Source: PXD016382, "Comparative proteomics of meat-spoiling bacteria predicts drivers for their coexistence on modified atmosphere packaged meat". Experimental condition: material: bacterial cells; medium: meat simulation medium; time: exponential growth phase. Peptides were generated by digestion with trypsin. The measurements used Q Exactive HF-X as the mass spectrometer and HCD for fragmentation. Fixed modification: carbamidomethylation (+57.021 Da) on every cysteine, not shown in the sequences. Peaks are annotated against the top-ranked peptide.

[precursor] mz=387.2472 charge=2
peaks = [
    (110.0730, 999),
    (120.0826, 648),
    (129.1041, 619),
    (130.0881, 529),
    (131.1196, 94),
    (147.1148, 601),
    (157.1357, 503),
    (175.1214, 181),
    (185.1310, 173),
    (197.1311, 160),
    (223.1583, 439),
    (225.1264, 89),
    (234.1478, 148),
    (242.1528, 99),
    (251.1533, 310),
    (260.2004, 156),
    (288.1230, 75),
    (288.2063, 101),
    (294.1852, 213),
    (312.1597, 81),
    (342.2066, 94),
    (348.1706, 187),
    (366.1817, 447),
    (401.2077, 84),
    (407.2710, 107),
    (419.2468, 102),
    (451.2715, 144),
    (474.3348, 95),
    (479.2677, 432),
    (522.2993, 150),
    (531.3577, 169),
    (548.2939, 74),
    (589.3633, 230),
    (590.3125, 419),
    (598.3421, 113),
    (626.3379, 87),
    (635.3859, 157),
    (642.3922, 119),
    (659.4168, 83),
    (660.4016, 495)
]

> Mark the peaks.
147.1148 [y1 +K], 260.2004 [y2 +L], 474.3348 [y4 +TL], 589.3633 [y5 +D], 660.4016 [y6 +A], 185.1310 [b2 +IA], 401.2077 [b4 +DT], 129.1041 [y1-H2O], 130.0881 [y1-NH3], 642.3922 [y6-H2O], 157.1357 [a2], 288.1230 [internal-ADT]

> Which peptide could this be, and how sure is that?
#1 IADTLLK 98%

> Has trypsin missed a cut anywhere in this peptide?
Count: 0.